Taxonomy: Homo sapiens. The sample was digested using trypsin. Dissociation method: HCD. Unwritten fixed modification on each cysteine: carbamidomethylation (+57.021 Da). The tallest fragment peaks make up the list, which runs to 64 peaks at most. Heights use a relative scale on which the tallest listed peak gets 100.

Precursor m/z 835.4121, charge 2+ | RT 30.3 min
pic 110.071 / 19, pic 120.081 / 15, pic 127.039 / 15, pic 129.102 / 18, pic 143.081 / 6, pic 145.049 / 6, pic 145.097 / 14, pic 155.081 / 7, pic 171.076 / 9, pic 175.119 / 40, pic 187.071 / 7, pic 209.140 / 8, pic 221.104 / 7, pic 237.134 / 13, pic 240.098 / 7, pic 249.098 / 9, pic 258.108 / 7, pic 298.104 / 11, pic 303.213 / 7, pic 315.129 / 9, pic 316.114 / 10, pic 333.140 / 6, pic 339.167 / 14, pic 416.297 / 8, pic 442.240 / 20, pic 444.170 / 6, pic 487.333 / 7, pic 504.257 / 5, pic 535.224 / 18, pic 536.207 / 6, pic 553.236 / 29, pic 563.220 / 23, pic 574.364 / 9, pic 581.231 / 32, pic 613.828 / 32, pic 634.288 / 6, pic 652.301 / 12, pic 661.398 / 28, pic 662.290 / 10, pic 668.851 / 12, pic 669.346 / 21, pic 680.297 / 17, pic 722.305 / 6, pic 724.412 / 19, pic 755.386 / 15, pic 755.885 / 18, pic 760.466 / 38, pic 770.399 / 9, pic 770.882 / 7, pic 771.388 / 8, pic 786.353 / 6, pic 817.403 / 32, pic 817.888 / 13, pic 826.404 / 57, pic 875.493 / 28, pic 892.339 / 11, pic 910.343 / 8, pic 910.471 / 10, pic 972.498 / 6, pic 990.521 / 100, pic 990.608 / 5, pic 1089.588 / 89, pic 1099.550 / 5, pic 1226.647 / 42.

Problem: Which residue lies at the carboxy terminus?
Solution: R, that is, arginine.

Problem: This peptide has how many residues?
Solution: The peptide is 15 residues long.

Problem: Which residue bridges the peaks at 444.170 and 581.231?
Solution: The spacing comes out at 137.061. That corresponds to histidine (H), residue mass 137.059.

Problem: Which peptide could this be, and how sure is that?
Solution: EGEQHVDDVSSALKR
Confidence in the match: firm

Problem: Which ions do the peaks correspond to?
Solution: 110.071: Imm-H, 175.119: y_1, 187.071: b_2, 209.140: int. HV-CO, 237.134: int. HV, 240.098: int. EQ-H2O, 258.108: int. EQ, 298.104: b_3-H2O, 303.213: y_2, 315.129: int. GEQ, 316.114: b_3, 416.297: y_3, 444.170: b_4, 487.333: y_4, 553.236: a_5, 563.220: b_5-H2O, 574.364: y_5, 581.231: b_5, 613.828: y_11^2, 652.301: a_6, 661.398: y_6, 662.290: b_6-H2O, 668.851: y_12-H2O^2, 669.346: y_12-NH3^2, 680.297: b_6, 760.466: y_7, 770.882: y_14^2, 771.388: y_14^2 isotope, 826.404: parent-H2O^2, 875.493: y_8, 892.339: b_8-H2O, 990.521: y_9, 1089.588: y_10, 1226.647: y_11

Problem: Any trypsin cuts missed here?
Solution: missed=1; after K14.

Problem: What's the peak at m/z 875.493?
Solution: m/z 875.493: y_8, the last 8 residues (DVSSALKR), charge 1+.